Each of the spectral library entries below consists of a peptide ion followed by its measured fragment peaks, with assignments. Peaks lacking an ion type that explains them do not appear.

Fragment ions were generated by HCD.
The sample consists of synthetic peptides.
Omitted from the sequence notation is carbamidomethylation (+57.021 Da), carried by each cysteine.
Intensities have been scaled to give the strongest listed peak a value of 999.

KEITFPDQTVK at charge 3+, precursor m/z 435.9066
120.0810 999 imm(F)
129.1026 111 y1-H2O
130.0866 58 y1-NH3
147.1131 98 y1
213.0872 84 int PD
227.6369 36 b4-H2O^2
230.1139 30 int QT
240.1346 60 b2-H2O
244.0931 32 int DQ
246.1815 44 y2
258.1451 106 b2
327.1306 54 int DQT-H2O
341.1455 126 int PDQ
344.1877 386 y6^2
345.1408 38 int DQT
347.2292 71 y3
353.2187 57 b3-H2O
371.2294 77 b3
442.1936 102 int PDQT
454.2667 301 b4-H2O
457.2785 49 y4-H2O
458.2626 81 y4-NH3
472.2774 275 b4
475.2872 114 y4
541.2614 31 int PDQTV
590.3154 224 y5
601.3362 47 b5-H2O
619.3470 89 b5
669.3572 36 y6-H2O
687.3683 381 y6
Confidence in the match: 0.99

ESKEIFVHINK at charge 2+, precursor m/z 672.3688
129.1023 83 y1-H2O
147.1128 26 y1
216.1341 12 int SK
244.1288 11 y2-NH3
261.1555 90 y2
327.1657 23 b3-H2O
345.1759 15 b3
374.2397 43 y3
456.2083 42 b4-H2O
474.2192 41 b4
511.2983 92 y4
564.3318 89 y9^2
569.2926 34 b5-H2O
587.3025 34 b5
590.3099 19 b10-H2O^2
599.3156 40 b10^2
607.8479 85 y10^2
610.3672 52 y5
663.3640 999 p-H2O^2
716.3604 16 b6-H2O
734.3704 11 b6
757.4350 111 y6
815.4300 22 b7-H2O
833.4395 22 b7
870.5209 70 y7
952.4877 20 b8-H2O
970.5010 21 b8
999.5614 74 y8
1065.5729 22 b9-H2O
1083.5854 34 b9
Confidence in the match: 0.99

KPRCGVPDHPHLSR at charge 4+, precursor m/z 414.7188
110.0713 341 imm(H)
175.1188 152 y1
305.1766 422 y5^2
353.1846 97 y9^3
373.7052 99 y6^2
375.2345 122 y3
410.4639 384 p-NH3^4
410.7141 287 p-NH3^4 M+1
479.7468 154 y8^2
509.9246 999 y13^3
512.2919 126 y4
524.2621 104 b9^2
529.2869 211 y9^2
609.3484 243 y5
Confidence in the match: 0.99

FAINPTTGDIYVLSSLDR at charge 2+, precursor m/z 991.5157
175.1190 55 y1
219.1129 249 b2
228.1344 126 int IN
290.1458 49 y2
332.1969 228 b3
418.2448 96 a4
429.2121 54 b4-NH3
446.2396 750 b4
490.2622 133 y4
543.2939 46 b5
577.2943 278 y5
644.3403 77 b6
690.3784 306 y6
727.3752 52 b7-H2O
728.3684 47 b7-NH3
745.3902 128 b7
768.8991 793 y14^2
789.4479 156 y7
802.4109 52 b8
816.9158 85 y15-H2O^2
825.9210 999 y15^2
882.4619 359 y16^2
917.4373 76 b9
952.5099 306 y8
982.5106 440 p-H2O^2
1030.5237 120 b10
1065.5941 95 y9
1180.6193 91 y10
1193.5842 49 b11
1237.6427 362 y11
1292.6538 88 b12
1338.6885 145 y12
1405.7382 63 b13
1439.7402 87 y13
1536.7919 913 y14
1650.8384 157 y15
Confidence in the match: 0.99

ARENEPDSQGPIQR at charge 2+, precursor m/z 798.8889
175.1188 374 y1
211.1190 333 b2-NH3
228.1455 118 b2
286.1504 154 y2-NH3
303.1775 82 y2
340.1610 76 b3-NH3
357.1886 67 b3
471.2283 99 b4
496.2882 67 y4-NH3
513.3138 102 y4
542.7360 71 b10^2
553.3083 104 y5-NH3
570.3356 229 y5
572.2776 284 a5
583.2485 71 b5-NH3
600.2726 406 b5
754.8561 74 y13-NH3^2
785.4255 999 y7
789.8837 99 p-H2O^2
790.3776 195 p-NH3^2
812.3522 744 b7
900.4585 83 y8
980.4773 60 y9-NH3
997.5059 760 y9
999.4460 82 a9
1027.4452 113 b9
1056.4670 69 a10
1084.4634 278 b10
1126.5447 78 y10
1240.5856 119 y11
1266.6064 147 a12
1294.5952 79 b12
1369.6252 121 y12
1422.6678 60 b13
Confidence in the match: 0.99